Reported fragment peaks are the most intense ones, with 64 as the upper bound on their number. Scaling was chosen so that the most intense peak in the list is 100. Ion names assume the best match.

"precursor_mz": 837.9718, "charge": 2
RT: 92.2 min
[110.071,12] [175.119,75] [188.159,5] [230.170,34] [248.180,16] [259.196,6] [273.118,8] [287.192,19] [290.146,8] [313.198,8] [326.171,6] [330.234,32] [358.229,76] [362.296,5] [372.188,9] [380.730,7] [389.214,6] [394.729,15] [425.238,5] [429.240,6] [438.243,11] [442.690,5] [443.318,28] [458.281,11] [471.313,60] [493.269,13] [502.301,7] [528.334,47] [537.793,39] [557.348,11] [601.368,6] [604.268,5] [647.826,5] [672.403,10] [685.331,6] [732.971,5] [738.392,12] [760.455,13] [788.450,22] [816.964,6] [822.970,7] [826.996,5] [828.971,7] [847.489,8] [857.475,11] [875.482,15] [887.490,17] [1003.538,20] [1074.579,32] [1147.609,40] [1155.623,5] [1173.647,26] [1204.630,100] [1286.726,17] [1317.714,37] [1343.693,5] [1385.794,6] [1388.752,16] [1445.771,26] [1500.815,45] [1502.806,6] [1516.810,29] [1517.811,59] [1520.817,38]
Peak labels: 175.119 = y1, 290.146 = y2, 389.214 = y3, 502.301 = y4, 601.368 = y5, 672.403 = y6, 887.490 = y8, 1147.609 = y10, 1204.630 = y11, 1317.714 = y12, 1388.752 = y13, 287.192 = b1, 358.229 = b2, 471.313 = b3, 528.334 = b4, 788.450 = b6, 875.482 = b7, 1003.538 = b8, 1074.579 = b9, 1173.647 = b10, 1286.726 = b11, 1385.794 = b12, 1500.815 = b13, 273.118 = y2-17, 372.188 = y3-17, 857.475 = b7-18, 259.196 = a1, 330.234 = a2, 443.318 = a3, 760.455 = a6, 847.489 = a7, 828.971 = parent-18(2+), 230.170 = cleaved tag
Interpretation: [TMT6plex]-GAIGPYSQAVLVDR
Match confidence: secure, 99%
Other candidates: nothing close
PTMs: a TMT 6/10/11-plex tag on the N-terminus
Formula: C72[13C]4H124N19[15N]O22
Precursor mass error: -0.8 ppm
Matched intensity: 69%
Bonds covered: 12 of 13
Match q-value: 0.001
Species: Felis catus
Peptide ends: one end was not made by the enzyme

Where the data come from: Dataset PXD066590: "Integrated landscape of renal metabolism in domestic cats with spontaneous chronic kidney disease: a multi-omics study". Sample species: Felis catus. Sample details: material: kidney medulla. Peptides were generated by digestion with trypsin. Spectra from Orbitrap Fusion Lumos.